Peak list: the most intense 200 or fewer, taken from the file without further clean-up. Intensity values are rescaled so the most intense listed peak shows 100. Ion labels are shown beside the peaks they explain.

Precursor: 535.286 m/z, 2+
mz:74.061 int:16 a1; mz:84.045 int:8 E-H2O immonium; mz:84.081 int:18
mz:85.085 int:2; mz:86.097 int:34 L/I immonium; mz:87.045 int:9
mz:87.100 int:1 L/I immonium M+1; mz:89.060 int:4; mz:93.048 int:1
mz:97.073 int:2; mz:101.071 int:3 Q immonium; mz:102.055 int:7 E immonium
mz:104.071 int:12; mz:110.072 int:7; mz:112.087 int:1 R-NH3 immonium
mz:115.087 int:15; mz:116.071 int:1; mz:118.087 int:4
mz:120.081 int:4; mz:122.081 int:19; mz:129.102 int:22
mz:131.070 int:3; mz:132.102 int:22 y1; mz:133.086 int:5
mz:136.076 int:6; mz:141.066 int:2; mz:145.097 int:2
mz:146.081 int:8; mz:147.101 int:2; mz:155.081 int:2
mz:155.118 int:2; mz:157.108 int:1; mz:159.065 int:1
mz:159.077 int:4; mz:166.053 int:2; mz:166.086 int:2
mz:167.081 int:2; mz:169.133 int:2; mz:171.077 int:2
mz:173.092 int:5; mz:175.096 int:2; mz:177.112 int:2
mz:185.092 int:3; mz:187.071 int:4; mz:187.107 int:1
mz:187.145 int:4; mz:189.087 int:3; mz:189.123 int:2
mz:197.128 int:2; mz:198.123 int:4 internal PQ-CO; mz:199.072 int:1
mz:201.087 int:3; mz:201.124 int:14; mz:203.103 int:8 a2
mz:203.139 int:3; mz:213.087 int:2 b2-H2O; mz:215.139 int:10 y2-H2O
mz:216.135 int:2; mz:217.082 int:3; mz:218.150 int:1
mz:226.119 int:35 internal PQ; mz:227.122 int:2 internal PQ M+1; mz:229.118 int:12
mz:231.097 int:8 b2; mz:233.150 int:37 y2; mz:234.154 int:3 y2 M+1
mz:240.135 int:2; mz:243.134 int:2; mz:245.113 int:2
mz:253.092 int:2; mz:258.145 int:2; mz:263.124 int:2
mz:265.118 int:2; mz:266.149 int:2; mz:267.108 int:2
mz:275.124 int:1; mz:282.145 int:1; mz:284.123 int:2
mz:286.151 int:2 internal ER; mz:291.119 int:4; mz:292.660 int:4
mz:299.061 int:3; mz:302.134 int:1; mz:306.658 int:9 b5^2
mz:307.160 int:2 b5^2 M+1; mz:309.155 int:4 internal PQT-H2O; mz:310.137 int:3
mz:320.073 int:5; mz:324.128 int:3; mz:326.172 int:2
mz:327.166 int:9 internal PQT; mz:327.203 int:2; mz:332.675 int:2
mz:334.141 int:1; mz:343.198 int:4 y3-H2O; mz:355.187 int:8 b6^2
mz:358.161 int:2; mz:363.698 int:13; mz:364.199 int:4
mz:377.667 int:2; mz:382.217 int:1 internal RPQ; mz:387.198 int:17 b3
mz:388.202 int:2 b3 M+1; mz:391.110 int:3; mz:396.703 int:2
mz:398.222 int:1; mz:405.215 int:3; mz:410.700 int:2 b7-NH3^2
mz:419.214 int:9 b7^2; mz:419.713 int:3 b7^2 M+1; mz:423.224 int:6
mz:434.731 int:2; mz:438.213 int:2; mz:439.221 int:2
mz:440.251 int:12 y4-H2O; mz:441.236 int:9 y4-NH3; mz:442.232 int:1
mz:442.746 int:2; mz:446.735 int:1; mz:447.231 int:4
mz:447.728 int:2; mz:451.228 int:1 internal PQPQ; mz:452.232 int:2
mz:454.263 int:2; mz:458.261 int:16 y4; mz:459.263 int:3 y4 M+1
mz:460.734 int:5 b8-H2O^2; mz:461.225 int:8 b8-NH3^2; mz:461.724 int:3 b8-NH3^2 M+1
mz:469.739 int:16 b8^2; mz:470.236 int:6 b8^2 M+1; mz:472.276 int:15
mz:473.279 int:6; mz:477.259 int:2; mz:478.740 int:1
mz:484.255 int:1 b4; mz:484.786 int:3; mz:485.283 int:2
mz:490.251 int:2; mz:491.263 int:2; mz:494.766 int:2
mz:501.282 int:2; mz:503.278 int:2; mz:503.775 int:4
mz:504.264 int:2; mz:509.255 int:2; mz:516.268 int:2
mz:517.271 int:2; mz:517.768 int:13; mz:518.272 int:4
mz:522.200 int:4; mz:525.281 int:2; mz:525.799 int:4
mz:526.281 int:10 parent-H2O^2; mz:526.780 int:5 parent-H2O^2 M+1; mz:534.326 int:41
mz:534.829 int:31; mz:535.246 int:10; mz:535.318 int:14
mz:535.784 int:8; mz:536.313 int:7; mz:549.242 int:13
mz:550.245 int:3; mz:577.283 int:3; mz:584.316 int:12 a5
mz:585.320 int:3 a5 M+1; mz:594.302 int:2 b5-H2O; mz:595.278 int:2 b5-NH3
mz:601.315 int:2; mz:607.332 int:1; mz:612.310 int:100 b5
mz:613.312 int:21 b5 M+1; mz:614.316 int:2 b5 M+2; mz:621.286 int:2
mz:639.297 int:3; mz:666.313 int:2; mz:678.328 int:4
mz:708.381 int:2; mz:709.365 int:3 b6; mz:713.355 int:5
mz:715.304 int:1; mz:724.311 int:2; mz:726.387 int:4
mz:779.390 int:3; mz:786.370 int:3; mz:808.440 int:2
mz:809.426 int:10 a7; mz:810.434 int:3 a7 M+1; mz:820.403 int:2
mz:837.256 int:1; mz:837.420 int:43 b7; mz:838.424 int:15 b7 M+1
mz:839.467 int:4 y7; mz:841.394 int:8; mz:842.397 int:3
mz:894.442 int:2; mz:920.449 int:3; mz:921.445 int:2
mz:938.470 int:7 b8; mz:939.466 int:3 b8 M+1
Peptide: TERPQPQTL
Match probability: 99%
PTMs: none
Molecular formula: C45H76N14O16
Monoisotopic mass: 1068.5564 Da
Bond coverage: 7 of 8
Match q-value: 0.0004
Source protein: Dynactin subunit 6 (DCTN6, O00399)
Organism: Homo sapiens
Precursor neutral mass: 1068.557 Da

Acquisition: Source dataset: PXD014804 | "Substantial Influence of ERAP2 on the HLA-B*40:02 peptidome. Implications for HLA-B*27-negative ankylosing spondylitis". The sample was taken from Homo sapiens. Conditions of this sample: strain: HMy2.C1R transfected with HLA-B*40:02; material: B lymphoblastoid cells; extract: HLA class I-bound peptides (W6/32 immunoaffinity, acid elution). The peptides were not produced by a protease digestion step. The fragmentation method was HCD, and the measurements were made on Q Exactive.